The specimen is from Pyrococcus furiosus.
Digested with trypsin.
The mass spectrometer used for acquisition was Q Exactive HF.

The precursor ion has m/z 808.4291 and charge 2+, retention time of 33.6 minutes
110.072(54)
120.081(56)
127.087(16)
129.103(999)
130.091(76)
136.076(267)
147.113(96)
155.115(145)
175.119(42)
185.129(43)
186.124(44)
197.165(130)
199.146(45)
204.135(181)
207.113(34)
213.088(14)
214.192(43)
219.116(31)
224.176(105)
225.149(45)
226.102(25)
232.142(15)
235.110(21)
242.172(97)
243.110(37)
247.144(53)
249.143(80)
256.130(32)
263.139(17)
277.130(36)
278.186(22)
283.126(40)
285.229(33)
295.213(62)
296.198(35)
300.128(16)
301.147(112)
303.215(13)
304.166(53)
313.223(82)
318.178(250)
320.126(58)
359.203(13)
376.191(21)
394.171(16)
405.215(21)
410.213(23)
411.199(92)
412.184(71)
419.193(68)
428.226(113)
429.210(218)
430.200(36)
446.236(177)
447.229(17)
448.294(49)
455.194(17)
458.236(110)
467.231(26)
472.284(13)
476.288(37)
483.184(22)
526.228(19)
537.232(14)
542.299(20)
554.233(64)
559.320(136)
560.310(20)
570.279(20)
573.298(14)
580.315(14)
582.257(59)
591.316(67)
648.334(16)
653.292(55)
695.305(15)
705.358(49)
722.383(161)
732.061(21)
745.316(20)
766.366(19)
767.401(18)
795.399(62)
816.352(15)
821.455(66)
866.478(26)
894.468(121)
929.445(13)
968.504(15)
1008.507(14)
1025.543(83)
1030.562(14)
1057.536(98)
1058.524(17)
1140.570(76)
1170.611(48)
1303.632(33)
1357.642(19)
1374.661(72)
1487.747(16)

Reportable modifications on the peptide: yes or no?
No, none to report.

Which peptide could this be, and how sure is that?
KLAYDGFVYIQNGK (prob. 99%)

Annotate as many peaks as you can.
129.103 → y1-18
136.076 → immonium Y
318.178 → y3
429.210 → y4-17
204.135 → y2
446.236 → y4
722.383 → y6
559.320 → y5
894.468 → b8
428.226 → y4-18
301.147 → y3-17
224.176 → b2-18
1057.536 → b9
147.113 → y1
1025.543 → y9
313.223 → b3
1140.570 → y10
1374.661 → y12
419.193 → int(DGFV)
591.316 → b5
821.455 → y7
295.213 → b3-18
795.399 → b7
320.126 → int(DGF)
120.081 → immonium F
304.166 → int(GFV)
247.144 → int(FV)
705.358 → y6-17
448.294 → a4
1170.611 → b10
186.124 → y2-18
214.192 → a2
185.129 → int(LA)
243.110 → int(QN)
476.288 → b4
296.198 → b3-17
207.113 → int(AY-28)
1303.632 → y11
285.229 → a3
467.231 → int(GFVY)
866.478 → a8
483.184 → int(YDGF)
235.110 → int(AY)
405.215 → int(YIQ)
542.299 → y5-17
1357.642 → y12-17
263.139 → int(VY)
648.334 → b6
300.128 → int(QNG)
1487.747 → y13
968.504 → y8
1008.507 → y9-17
573.298 → b5-18